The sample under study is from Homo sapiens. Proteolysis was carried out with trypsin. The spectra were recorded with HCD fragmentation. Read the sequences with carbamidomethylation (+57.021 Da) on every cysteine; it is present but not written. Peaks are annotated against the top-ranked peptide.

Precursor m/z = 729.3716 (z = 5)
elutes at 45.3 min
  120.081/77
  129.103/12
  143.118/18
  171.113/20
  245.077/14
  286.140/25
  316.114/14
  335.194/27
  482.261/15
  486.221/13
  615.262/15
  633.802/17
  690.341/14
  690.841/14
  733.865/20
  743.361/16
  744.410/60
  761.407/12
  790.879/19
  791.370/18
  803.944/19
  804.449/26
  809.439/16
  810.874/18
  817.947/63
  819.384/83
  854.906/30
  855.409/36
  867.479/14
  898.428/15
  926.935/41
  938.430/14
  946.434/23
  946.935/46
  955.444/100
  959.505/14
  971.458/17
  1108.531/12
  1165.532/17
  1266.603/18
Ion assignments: y3 +STK = 335.194 | y4 +F = 482.261 | y8 = 971.458 | y9 +H = 1108.531 | y10 +G = 1165.532 | y11 +T = 1266.603 | y11++ = 633.802 | y12++ +L = 690.341 | y13++ +S = 733.865 | y14++ +N = 790.879 | y15++ +G = 819.384 | y16++ +A = 854.906 | y17++ +S = 898.428 | y18++ +G = 926.935 | y19++ +G = 955.444 | b2 +VA = 171.113 | b3 +D = 286.140 | b5 +EA = 486.221 | b6 +E = 615.262 | b7 +K = 743.361 | b14++ = 744.410 | b15++ +F = 817.947 | b16++ +V = 867.479 | y1-H2O = 129.103 | y15-NH3++ = 810.874 | y19-H2O++ = 946.434 | y19-NH3++ = 946.935 | b15-NH3++ = 809.439 | b19-NH3++ = 959.505 | a2 = 143.118 | int(DE) = 245.077 | int(ADE) = 316.114 | imm. F = 120.081 | y12++ M+1 = 690.841 | y16++ M+1 = 855.409
Putative peptide: VADEAEKYKLVLGAFVGGSAGNSLTGHNNNFFSTK
ID confidence: very strong, 99%
Molecular formula: C162H248N44O52; Theoretical neutral mass: 3641.8114 Da; Explained intensity: 92%; Bonds covered: 21 of 34; Observed mass: 3641.822 Da